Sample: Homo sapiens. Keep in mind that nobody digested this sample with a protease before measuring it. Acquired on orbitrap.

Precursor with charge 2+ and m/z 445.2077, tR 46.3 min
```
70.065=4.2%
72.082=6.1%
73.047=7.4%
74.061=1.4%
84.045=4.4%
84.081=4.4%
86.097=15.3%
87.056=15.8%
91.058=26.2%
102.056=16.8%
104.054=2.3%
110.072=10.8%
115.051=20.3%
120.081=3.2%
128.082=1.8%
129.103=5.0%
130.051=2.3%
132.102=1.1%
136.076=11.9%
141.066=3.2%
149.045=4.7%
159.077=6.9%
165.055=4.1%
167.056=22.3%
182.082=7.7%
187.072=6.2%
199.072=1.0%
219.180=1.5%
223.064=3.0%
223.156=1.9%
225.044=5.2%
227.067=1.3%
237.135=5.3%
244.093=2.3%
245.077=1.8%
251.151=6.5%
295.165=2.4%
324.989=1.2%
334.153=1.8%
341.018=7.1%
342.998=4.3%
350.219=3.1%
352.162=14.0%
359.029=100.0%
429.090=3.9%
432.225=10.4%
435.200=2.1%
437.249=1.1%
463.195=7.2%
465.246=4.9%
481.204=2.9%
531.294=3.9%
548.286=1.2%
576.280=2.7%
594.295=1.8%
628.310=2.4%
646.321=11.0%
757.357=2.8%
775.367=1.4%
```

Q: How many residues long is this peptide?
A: Residues: 8.

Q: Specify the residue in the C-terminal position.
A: Y (tyrosine).

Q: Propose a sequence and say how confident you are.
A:
1. GGEDVHLY - almost certain

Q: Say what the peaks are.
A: V immonium 72.082; E-H2O immonium 84.045; L/I immonium 86.097; a2 87.056; E immonium 102.056; H immonium 110.072; b2 115.051; Y immonium 136.076; y1 182.082; b3 244.093; y2 295.165; internal VHL 350.219; internal DVH 352.162; y3 432.225; internal DVHL 465.246; internal EDVH 481.204; y4 531.294; y5-H2O 628.310; y5 646.321; y6-H2O 757.357; y6 775.367

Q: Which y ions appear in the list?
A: y1, y2, y3, y4, y5 and y6.

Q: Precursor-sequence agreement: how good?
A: Since the calculated m/z is 445.2061, the error works out to +3.5 ppm.